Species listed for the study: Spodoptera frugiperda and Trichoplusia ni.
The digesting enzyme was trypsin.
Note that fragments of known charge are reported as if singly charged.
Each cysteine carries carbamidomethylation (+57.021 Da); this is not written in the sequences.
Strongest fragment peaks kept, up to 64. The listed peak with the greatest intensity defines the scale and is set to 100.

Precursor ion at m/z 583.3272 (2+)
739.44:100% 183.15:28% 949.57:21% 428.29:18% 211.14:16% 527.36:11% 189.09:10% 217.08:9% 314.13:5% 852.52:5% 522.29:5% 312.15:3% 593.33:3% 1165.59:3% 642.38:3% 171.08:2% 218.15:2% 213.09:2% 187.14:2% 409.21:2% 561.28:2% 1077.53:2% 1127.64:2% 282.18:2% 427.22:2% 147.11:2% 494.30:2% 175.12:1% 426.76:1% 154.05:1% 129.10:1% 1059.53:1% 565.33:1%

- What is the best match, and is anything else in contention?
  1. SEPLPDVPIAK (prob. 99%)

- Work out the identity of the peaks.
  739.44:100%[y7] 183.15:28%[internal PL-CO] 949.57:21%[y9] 428.29:18%[y4] 211.14:16%[internal PL] 527.36:11%[y5] 189.09:10%[a2] 217.08:9%[b2] 314.13:5%[b3] 852.52:5%[y8] 522.29:5%[internal PLPDV] 312.15:3%[internal PDV] 593.33:3%[internal PDVPIA] 1165.59:3%[?] 642.38:3%[y6] 171.08:2%[?] 218.15:2%[y2] 213.09:2%[internal PD] 187.14:2%[?] 409.21:2%[b4-H2O] 561.28:2%[?] 1077.53:2%[?] 1127.64:2%[?] 282.18:2%[internal PIA] 427.22:2%[b4] 147.11:2%[y1] 494.30:2%[?] 175.12:1%[?] 426.76:1%[y8++] 154.05:1%[?] 129.10:1%[y1-H2O] 1059.53:1%[?] 565.33:1%[?]

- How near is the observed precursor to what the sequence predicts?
  Taking 583.3268 as the calculated m/z, the error equals +0.7 ppm.